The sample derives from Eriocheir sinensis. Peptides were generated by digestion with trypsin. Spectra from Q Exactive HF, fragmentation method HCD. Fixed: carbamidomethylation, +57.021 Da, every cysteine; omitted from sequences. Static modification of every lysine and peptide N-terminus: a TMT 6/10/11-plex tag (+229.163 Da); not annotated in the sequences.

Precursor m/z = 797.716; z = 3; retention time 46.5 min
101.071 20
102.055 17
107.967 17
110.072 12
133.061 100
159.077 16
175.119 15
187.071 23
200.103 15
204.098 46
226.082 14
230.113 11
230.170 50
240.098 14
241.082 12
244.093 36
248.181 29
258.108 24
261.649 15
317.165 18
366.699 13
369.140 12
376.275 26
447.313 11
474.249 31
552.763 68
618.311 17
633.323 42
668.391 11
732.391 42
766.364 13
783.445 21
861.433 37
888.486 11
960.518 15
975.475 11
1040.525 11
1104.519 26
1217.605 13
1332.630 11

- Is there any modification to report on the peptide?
  Yes, as follows: oxidation on M1.

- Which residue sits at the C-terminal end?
  N (asparagine).

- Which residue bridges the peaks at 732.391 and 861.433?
  The observed gap, 129.042, agrees with the residue mass of glutamate (E), 129.043.

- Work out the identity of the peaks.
  133.061 y1, 204.098 y2, 633.323 b3, 732.391 b4, 861.433 b5, 975.475 b6, 1104.519 b7, 1217.605 b8, 1332.630 b9, 187.071 y2-NH3, 258.108 y3-NH3, 668.391 b4-CH4SO, 1040.525 b7-CH4SO, 230.113 internal SAA, 101.071 imm(Q), 102.055 imm(E), 230.170 whole tag

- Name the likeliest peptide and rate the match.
  M[+15.9949]QQVENELDQAQEQLSAAN (firm, 99%)

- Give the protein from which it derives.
  Tropomyosin (A4URH3), residues 50 to 68.